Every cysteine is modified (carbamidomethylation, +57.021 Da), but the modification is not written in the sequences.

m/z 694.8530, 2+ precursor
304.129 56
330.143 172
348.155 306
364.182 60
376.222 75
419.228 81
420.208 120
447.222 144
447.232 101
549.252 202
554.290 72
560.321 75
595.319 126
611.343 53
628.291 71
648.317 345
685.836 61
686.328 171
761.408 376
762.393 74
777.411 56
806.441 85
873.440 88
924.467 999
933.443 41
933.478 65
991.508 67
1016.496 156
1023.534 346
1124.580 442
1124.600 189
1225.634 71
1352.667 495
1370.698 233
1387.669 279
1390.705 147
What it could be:
1) YTTVYLVETDGK (0.99)
Chemical formula: C63H97N13O22
Precursor error: +3.1 ppm
Share of listed intensity explained: 58%
Measured neutral mass: 1387.691 Da
Fragment assignments: y4 = 420.208; y5 = 549.252; y6 = 648.317; y7 = 761.408; y8 = 924.467; y9 = 1023.534; y10 = 1124.580; y11 = 1225.634; b5 = 628.291; y10-NH3²⁺ = 554.290; b3-H2O = 348.155; b4-H2O = 447.222; parent-H2O²⁺ = 685.836; parent-NH3²⁺ = 686.328; int(VYL) = 376.222

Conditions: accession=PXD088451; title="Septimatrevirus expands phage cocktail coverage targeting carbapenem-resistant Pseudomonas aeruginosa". Peptides were generated by digestion with trypsin. Spectrometer: timsTOF HT.